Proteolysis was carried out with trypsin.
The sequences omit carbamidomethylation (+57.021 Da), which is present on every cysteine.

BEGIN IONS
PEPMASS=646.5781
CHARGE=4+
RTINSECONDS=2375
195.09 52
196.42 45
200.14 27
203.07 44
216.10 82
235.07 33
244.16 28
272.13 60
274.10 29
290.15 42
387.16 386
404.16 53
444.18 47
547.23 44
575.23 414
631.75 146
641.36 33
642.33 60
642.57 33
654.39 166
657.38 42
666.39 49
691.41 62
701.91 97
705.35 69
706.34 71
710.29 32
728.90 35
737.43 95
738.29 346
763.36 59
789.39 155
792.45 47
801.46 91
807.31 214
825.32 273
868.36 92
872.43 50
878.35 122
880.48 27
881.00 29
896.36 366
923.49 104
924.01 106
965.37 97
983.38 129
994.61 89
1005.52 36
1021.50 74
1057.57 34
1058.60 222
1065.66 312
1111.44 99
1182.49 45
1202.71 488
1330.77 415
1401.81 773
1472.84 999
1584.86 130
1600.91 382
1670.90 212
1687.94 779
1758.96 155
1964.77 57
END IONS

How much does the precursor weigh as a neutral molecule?
Neutral mass = 4 × (m/z − 1.00728) = 2582.283 Da.

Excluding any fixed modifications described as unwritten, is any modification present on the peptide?
Yes, the following: deamidation on N3.

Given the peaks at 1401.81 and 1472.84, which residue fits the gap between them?
They sit 71.03 apart, and that matches alanine (A) (residue mass 71.04).

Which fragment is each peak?
y6 = 654.39, y9 = 994.61, y10 = 1065.66, y11 = 1202.71, y12 = 1330.77, y13 = 1401.81, y14 = 1472.84, y15 = 1600.91, y16 = 1687.94, y17 = 1758.96, y18++ = 923.49, b2 = 272.13, b3 = 387.16, b4 = 444.18, b5 = 575.23, b6 = 738.29, b7 = 825.32, b8 = 896.36, b9 = 983.38, b10 = 1111.44, b11 = 1182.49, y12-NH3++ = 657.38, y15-NH3++ = 792.45, y16-NH3 = 1670.90, b7-H2O = 807.31, b7-H2O++ = 404.16, b8-H2O = 878.35, b9-H2O = 965.37, b10-H2O++ = 547.23, a6 = 710.29, a8 = 868.36, prec-NH3++++ = 642.33, int. SQ = 216.10

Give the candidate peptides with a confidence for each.
RDN[Deamidated]GMYSASQAAQHAALRPPLATR
Confidence: 0.99

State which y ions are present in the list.
y6, y9, y10, y11, y12, y13, y14, y15, y16, y17 and y18.

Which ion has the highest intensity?
m/z 1472.84: y14, the last 14 residues (AAQHAALRPPLATR), charge 1+.

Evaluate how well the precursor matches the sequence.
The calculated value is m/z 646.5766, and the resulting error is +2.4 ppm.

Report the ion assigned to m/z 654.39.
m/z 654.39 is y6: the last 6 residues (PPLATR), charge 1+.